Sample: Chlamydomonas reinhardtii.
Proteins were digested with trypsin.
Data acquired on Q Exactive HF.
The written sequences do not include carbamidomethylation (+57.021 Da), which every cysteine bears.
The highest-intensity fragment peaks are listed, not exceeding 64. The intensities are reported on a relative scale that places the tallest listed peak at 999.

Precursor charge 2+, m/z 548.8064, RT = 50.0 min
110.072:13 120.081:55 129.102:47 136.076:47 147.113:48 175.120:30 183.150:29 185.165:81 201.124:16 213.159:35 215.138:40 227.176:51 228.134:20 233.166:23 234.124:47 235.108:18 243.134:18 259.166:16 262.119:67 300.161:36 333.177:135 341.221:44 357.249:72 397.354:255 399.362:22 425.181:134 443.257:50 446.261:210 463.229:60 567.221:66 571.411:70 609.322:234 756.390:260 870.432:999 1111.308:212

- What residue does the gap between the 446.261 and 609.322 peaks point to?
  That is a gap of 163.061, so it matches tyrosine (Y) (residue mass 163.063).

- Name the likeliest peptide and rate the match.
  LINFYLGEK
Reliability: near certain
Other candidates: n/a

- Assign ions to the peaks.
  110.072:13[?] 120.081:55[imm. F] 129.102:47[y1-H2O] 136.076:47[imm. Y] 147.113:48[y1] 175.120:30[?] 183.150:29[?] 185.165:81[?] 201.124:16[?] 213.159:35[?] 215.138:40[?] 227.176:51[b2] 228.134:20[internal-IN] 233.166:23[?] 234.124:47[internal-NF-CO] 235.108:18[?] 243.134:18[?] 259.166:16[?] 262.119:67[internal-NF] 300.161:36[?] 333.177:135[y3] 341.221:44[b3] 357.249:72[?] 397.354:255[?] 399.362:22[?] 425.181:134[internal-NFY] 443.257:50[?] 446.261:210[y4] 463.229:60[?] 567.221:66[?] 571.411:70[?] 609.322:234[y5] 756.390:260[y6] 870.432:999[y7] 1111.308:212[?]